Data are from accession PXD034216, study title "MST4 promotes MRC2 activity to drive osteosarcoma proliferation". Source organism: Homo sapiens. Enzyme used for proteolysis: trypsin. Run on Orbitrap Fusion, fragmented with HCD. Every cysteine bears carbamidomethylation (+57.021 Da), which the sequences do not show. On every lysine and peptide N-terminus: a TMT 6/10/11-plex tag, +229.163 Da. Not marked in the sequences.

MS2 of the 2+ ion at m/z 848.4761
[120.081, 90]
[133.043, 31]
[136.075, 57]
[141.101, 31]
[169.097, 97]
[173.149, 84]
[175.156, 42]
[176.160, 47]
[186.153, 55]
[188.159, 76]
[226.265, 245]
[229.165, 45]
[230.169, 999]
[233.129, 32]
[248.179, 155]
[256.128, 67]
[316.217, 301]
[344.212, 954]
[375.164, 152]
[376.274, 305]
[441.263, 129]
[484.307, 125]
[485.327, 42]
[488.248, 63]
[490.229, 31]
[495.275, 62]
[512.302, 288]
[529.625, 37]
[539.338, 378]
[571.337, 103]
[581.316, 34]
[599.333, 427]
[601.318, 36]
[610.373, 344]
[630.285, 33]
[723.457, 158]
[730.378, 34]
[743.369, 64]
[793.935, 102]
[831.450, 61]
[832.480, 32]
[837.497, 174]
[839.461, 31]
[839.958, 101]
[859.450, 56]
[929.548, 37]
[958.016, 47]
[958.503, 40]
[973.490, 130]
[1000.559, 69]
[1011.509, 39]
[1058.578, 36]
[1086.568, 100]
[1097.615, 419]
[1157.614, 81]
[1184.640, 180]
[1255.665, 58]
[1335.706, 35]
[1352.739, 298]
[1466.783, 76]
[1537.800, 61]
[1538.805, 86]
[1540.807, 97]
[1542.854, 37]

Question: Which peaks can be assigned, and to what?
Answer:
m/z 136.08: immonium Y
m/z 141.10: int PA-CO
m/z 169.10: int PA
m/z 230.17: whole tag
m/z 256.13: int PAS
m/z 316.22: a1
m/z 344.21: b1
m/z 375.16: int PYN
m/z 376.27: y1
m/z 441.26: b2
m/z 484.31: a3
m/z 488.25: int PYNL
m/z 495.28: b3-NH3
m/z 512.30: b3
m/z 539.34: y2
m/z 571.34: a4
m/z 581.32: b4-H2O
m/z 599.33: b4
m/z 610.37: y3
m/z 630.29: int PASPYN
m/z 723.46: y4
m/z 831.45: a6
m/z 837.50: y5
m/z 839.46: parent-H2O++
m/z 839.96: parent-NH3++
m/z 859.45: b6
m/z 973.49: b7
m/z 1000.56: y6
m/z 1058.58: a8
m/z 1086.57: b8
m/z 1097.62: y7
m/z 1157.61: b9
m/z 1184.64: y8
m/z 1255.67: y9
m/z 1335.71: y10-NH3
m/z 1352.74: y10

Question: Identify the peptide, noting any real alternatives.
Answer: NPASPYNLAYK (0.99)

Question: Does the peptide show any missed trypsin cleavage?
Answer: No.

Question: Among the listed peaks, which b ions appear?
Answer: b1, b2, b3, b4, b6, b7, b8 and b9.